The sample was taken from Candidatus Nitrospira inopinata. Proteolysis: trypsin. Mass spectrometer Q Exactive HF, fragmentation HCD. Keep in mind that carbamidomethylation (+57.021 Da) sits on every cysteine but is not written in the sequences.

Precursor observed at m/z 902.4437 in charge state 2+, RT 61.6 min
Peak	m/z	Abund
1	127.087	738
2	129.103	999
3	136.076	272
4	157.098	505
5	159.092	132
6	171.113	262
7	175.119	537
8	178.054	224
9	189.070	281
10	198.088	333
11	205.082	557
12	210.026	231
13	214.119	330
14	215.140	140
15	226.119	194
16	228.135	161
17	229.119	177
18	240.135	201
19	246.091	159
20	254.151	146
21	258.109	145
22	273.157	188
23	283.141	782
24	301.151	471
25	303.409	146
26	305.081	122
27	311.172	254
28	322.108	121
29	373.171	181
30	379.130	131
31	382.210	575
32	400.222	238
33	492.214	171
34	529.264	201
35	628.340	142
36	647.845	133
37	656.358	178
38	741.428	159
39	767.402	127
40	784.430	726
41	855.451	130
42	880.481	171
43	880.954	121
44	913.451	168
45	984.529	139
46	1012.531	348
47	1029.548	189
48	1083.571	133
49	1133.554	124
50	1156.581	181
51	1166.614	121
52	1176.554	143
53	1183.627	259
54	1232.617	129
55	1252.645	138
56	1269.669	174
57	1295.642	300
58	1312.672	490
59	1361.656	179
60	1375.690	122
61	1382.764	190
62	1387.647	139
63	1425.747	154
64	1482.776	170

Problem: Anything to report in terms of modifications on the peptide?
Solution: Yes. To report: carbamylation on the N-terminus.

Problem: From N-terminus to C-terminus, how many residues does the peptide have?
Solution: It contains 16 residues.

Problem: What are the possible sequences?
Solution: (carb)-IGSVEVRPMKELGCAD
Match confidence: 90%

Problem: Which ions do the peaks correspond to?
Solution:
* 129.10 = a1
* 157.10 = b1
* 171.11 = internal LG
* 205.08 = y2
* 214.12 = b2
* 229.12 = internal VE
* 273.16 = a3
* 283.14 = b3-H2O
* 301.15 = b3
* 373.17 = internal GSVE
* 382.21 = b4-H2O
* 400.22 = b4
* 529.26 = b5
* 628.34 = b6
* 767.40 = b7-NH3
* 784.43 = b7
* 984.53 = a9
* 1012.53 = b9
* 1176.55 = y10
* 1252.65 = b11-NH3
* 1269.67 = b11
* 1382.76 = b12
* 1387.65 = y12-NH3

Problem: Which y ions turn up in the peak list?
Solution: y2 and y10.

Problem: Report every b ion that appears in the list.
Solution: b1, b2, b3, b4, b5, b6, b7, b9, b11 and b12.

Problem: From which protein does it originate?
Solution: YCII-related domain-containing protein (NITINOP_1533, A0A0S4KPZ8), residues 104 to 119.

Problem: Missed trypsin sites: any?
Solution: Count: 1. Location: after K10.